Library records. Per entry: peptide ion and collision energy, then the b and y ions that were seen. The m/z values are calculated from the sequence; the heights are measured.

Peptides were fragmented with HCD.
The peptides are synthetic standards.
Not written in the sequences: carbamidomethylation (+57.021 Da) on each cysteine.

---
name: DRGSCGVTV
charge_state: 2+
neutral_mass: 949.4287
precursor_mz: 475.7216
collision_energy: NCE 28
mz: [118.086, 219.134, 272.135, 317.124, 366.658, 416.189, 417.182, 576.219, 633.241, 732.309, 833.357]
intensity: [170, 779, 10, 50, 30, 20, 390, 70, 370, 999, 250]
ann: ["y1", "y2", "b2", "b6 2+", "b7 2+", "b4", "b8 2+", "b5", "b6", "b7", "b8"]

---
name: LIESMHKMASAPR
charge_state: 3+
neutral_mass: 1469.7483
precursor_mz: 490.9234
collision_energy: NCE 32
mz: [175.119, 227.175, 272.172, 343.209, 380.710, 430.241, 449.240, 501.278, 514.760, 558.276, 600.299, 622.797, 632.318, 679.339, 760.413, 897.472, 1028.513, 1115.545]
intensity: [50, 160, 60, 40, 40, 140, 330, 230, 70, 290, 20, 999, 480, 420, 310, 80, 10, 20]
ann: ["y1", "b2", "y2", "y3", "y7 2+", "y4", "y8 2+", "y5", "y9 2+", "y10 2+", "b11 2+", "y11 2+", "y6", "y12 2+", "y7", "y8", "y9", "y10"]

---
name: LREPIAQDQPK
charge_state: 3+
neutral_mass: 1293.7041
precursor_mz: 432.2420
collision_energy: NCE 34
mz: [147.113, 200.121, 244.166, 248.648, 270.192, 308.158, 340.708, 372.224, 399.235, 487.251, 496.288, 609.372, 615.310, 680.409, 686.347, 799.431]
intensity: [90, 60, 699, 220, 180, 10, 20, 80, 679, 280, 999, 450, 240, 100, 549, 10]
ann: ["y1", "b3 2+", "y2", "b4 2+", "b2", "y5 2+", "b6 2+", "y3", "b3", "y4", "b4", "b5", "y5", "b6", "y6", "y7"]

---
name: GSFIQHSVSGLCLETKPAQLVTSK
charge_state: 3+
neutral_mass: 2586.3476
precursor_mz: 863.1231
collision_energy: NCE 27
mz: [234.145, 292.129, 335.193, 405.213, 670.331, 843.493, 866.469, 916.003, 959.519, 1028.049, 1072.636, 1092.078, 1113.569]
intensity: [125, 250, 250, 125, 125, 999, 250, 125, 500, 624, 125, 250, 125]
ann: ["y2", "b3", "y3", "b4", "b6", "y8", "y16 2+", "y17 2+", "y18 2+", "y19 2+", "y10", "y20 2+", "b11"]

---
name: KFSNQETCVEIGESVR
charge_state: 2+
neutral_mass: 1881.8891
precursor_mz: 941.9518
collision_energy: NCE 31
mz: [175.119, 276.171, 361.219, 363.203, 477.246, 490.262, 547.283, 605.304, 660.367, 734.347, 789.410, 835.394, 877.904, 888.479, 995.425, 1048.509, 1094.494, 1149.557, 1223.536, 1278.599, 1336.620, 1406.658, 1520.701, 1607.733, 1754.801]
intensity: [210, 150, 270, 160, 60, 50, 779, 50, 370, 200, 599, 60, 40, 290, 50, 529, 100, 999, 140, 659, 150, 260, 160, 370, 50]
ann: ["y1", "b2", "y3", "b3", "b4", "y4", "y5", "b5", "y6", "b6", "y7", "b7", "y15 2+", "y8", "b8", "y9", "b9", "y10", "b10", "y11", "b11", "y12", "y13", "y14", "y15"]

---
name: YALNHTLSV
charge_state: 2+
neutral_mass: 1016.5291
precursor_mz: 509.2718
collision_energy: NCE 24
mz: [118.086, 205.118, 235.108, 318.202, 348.192, 350.674, 392.222, 407.216, 419.250, 427.740, 450.732, 462.235, 556.309, 599.294, 670.352, 700.341, 783.436, 813.425, 854.473, 900.457]
intensity: [290, 999, 569, 20, 40, 40, 60, 70, 20, 50, 270, 10, 50, 50, 130, 110, 460, 480, 190, 220]
ann: ["y1", "y2", "b2", "y3", "b3", "b6 2+", "y7 2+", "b7 2+", "y4", "y8 2+", "b8 2+", "b4", "y5", "b5", "y6", "b6", "y7", "b7", "y8", "b8"]

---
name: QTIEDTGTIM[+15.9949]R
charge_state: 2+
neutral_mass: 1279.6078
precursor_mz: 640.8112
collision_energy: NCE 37
mz: [175.119, 230.114, 322.154, 435.238, 536.286, 593.308, 694.355, 809.382, 938.425, 1051.509, 1152.557]
intensity: [999, 526, 184, 131, 131, 500, 683, 605, 552, 289, 53]
ann: ["y1", "b2", "y2", "y3", "y4", "y5", "y6", "y7", "y8", "y9", "y10"]

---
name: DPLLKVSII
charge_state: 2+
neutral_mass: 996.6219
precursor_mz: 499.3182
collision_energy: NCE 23
mz: [132.102, 213.087, 245.186, 326.171, 332.218, 377.229, 393.278, 431.286, 433.771, 439.255, 441.805, 559.381, 567.350, 666.419, 672.465, 753.451, 785.549, 866.535]
intensity: [999, 296, 166, 574, 37, 74, 130, 37, 166, 314, 389, 574, 55, 148, 777, 537, 389, 592]
ann: ["y1", "b2", "y2", "b3", "y3", "b7 2+", "y7 2+", "y4", "b8 2+", "b4", "y8 2+", "y5", "b5", "b6", "y6", "b7", "y7", "b8"]

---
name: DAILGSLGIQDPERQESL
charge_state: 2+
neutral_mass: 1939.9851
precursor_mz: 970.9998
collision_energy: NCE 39
mz: [132.102, 187.071, 219.134, 300.155, 413.239, 470.261, 476.235, 557.293, 632.336, 761.379, 858.432, 973.458, 1101.517, 1214.601, 1271.623, 1384.707, 1528.760]
intensity: [20, 210, 30, 320, 30, 30, 10, 20, 120, 10, 999, 40, 60, 20, 100, 20, 20]
ann: ["y1", "b2", "y2", "b3", "b4", "b5", "y4", "b6", "y5", "y6", "y7", "y8", "y9", "y10", "y11", "y12", "y14"]

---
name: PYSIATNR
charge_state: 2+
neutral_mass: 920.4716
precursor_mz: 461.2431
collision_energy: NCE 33
mz: [175.119, 261.123, 289.162, 348.155, 390.210, 461.239, 574.331, 661.363, 824.426]
intensity: [90, 160, 20, 100, 70, 320, 160, 999, 500]
ann: ["y1", "b2", "y2", "b3", "y3", "b4", "y5", "y6", "y7"]

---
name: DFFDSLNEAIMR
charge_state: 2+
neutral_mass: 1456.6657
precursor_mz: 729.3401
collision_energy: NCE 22
mz: [175.119, 263.103, 306.159, 410.171, 419.243, 490.281, 525.198, 598.292, 612.230, 619.323, 671.827, 725.314, 733.366, 839.357, 846.450, 933.482, 968.400, 1039.437, 1048.509, 1152.521, 1195.578]
intensity: [120, 899, 470, 290, 280, 250, 210, 819, 190, 150, 70, 120, 809, 60, 370, 679, 120, 130, 999, 120, 490]
ann: ["y1", "b2", "y2", "b3", "y3", "y4", "b4", "y10 2+", "b5", "y5", "y11 2+", "b6", "y6", "b7", "y7", "y8", "b8", "b9", "y9", "b10", "y10"]

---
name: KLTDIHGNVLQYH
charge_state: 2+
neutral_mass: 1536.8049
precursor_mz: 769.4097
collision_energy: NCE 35
mz: [156.077, 242.186, 319.140, 343.234, 440.238, 447.199, 458.261, 484.241, 489.772, 540.783, 546.314, 560.283, 571.345, 610.343, 648.820, 691.875, 705.362, 708.404, 765.425, 773.394, 830.416, 879.468, 967.474, 978.537, 1080.558, 1091.621, 1195.585, 1219.679, 1296.633, 1382.743]
intensity: [999, 60, 390, 30, 120, 60, 100, 50, 90, 20, 40, 60, 50, 30, 40, 10, 20, 100, 10, 20, 130, 50, 140, 130, 40, 130, 20, 80, 30, 40]
ann: ["y1", "b2", "y2", "b3", "b8 2+", "y3", "b4", "y8 2+", "b9 2+", "y9 2+", "b10 2+", "y4", "b5", "b11 2+", "y11 2+", "b12 2+", "y12 2+", "b6", "b7", "y6", "y7", "b8", "y8", "b9", "y9", "b10", "y10", "b11", "y11", "b12"]

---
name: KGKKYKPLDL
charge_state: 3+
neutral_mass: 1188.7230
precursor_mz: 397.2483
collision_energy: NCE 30
mz: [132.102, 186.124, 221.660, 247.129, 314.219, 367.240, 415.766, 438.763, 442.314, 457.266, 472.308, 529.821, 531.321, 585.361, 605.377, 733.472, 748.424, 830.525, 876.519]
intensity: [999, 170, 30, 390, 180, 100, 110, 20, 80, 190, 270, 629, 170, 80, 160, 150, 50, 30, 40]
ann: ["y1", "b2", "b4 2+", "y2", "b3", "b6 2+", "b7 2+", "y7 2+", "b4", "y4", "b8 2+", "b9 2+", "y9 2+", "y5", "b5", "b6", "y6", "b7", "y7"]